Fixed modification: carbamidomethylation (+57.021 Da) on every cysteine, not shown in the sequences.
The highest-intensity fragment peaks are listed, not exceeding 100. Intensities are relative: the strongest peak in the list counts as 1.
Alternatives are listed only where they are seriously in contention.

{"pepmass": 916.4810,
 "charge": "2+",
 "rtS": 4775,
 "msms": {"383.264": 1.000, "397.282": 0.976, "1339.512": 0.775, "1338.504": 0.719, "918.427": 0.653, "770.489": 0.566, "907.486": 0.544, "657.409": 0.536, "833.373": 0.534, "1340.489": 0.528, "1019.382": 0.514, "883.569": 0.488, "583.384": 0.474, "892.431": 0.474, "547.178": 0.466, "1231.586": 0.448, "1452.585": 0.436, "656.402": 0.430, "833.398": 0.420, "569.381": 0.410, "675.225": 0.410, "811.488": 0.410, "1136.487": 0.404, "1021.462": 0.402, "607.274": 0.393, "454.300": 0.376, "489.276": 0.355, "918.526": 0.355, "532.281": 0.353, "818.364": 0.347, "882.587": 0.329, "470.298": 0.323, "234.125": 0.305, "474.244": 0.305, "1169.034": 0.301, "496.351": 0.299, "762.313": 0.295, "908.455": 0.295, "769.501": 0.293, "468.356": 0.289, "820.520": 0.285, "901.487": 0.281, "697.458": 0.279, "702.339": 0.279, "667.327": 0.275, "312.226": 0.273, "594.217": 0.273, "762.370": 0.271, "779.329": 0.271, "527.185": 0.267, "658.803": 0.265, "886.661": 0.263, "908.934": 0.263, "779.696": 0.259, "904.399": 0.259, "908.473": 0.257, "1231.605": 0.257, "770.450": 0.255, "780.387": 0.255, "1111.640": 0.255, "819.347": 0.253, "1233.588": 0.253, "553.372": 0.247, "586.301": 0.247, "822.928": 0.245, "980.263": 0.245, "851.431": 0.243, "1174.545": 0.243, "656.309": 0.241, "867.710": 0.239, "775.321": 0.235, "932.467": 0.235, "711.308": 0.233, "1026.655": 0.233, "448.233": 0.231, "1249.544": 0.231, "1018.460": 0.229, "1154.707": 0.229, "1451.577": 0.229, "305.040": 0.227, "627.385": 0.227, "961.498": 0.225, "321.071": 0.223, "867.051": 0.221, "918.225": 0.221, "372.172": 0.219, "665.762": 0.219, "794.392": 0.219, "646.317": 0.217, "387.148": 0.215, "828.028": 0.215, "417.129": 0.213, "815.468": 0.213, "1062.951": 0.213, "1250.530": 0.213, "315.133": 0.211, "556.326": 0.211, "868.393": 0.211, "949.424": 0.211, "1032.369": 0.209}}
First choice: KIVEILDEISDEICR
Reliability: 0.90
Other contenders: none
PTMs: only the fixed ones; Calculated monoisotopic mass: 1830.9397 Da; Mass error: +4.2 ppm; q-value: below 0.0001; Stretches of unproven order: K1-E4, S10-E12, I13-R15
Fragment ions: y3 = 448.233, b4 = 470.298, b5 = 583.384, y6-17 = 762.313, y6 = 779.329, b7 = 811.488, y7 = 892.431, p-18^2 = 907.486, y8 = 1021.462, y9 = 1136.487, y10-18 = 1231.586

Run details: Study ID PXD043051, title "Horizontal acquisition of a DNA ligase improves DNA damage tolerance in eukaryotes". Species: Adineta vaga. The sample: material: whole animal soluble protein extract. Proteins were subjected to digestion with trypsin. Tandem mass spectra were obtained on timsTOF Pro.